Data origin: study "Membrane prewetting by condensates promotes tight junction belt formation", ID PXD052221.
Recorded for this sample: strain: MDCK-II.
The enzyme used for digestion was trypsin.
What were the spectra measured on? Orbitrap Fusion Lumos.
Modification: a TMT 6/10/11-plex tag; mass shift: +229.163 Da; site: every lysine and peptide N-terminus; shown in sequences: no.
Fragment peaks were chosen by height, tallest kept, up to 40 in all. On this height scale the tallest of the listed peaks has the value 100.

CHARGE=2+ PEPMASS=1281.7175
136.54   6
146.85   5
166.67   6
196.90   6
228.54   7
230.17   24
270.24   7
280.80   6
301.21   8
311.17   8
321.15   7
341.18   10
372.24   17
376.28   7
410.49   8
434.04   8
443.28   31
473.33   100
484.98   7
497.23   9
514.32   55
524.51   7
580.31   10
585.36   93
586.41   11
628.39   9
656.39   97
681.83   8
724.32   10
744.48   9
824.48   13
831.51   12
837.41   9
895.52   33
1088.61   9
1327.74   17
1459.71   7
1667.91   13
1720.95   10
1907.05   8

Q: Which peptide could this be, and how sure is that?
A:
  AAAAAAPAAPTAAPAAQESGTIPK (confidence 0.99)

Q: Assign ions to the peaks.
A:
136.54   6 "n/a"
146.85   5 "n/a"
166.67   6 "n/a"
196.90   6 "n/a"
228.54   7 "n/a"
230.17   24 "tag ion"
270.24   7 "n/a"
280.80   6 "n/a"
301.21   8 "b1"
311.17   8 "AAAP internal"
321.15   7 "n/a"
341.18   10 "AAPT internal"
372.24   17 "b2"
376.28   7 "y1"
410.49   8 "n/a"
434.04   8 "n/a"
443.28   31 "b3"
473.33   100 "y2"
484.98   7 "n/a"
497.23   9 "PAAQE internal"
514.32   55 "b4"
524.51   7 "n/a"
580.31   10 "n/a"
585.36   93 "b5"
586.41   11 "y3"
628.39   9 "a6"
656.39   97 "b6"
681.83   8 "n/a"
724.32   10 "n/a"
744.48   9 "y5"
824.48   13 "b8"
831.51   12 "y6"
837.41   9 "n/a"
895.52   33 "b9"
1088.61   9 "y8"
1327.74   17 "y11"
1459.71   7 "n/a"
1667.91   13 "y15"
1720.95   10 "y16-H2O"
1907.05   8 "y18"

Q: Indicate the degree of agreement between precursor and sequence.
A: Error -0.6 ppm vs. calculated m/z 1281.7182.

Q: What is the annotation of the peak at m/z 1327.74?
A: It is y11 at m/z 1327.74: the last 11 residues (PAAQESGTIPK), charge 1+.

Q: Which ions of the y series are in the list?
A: y1, y2, y3, y5, y6, y8, y11, y15 and y18.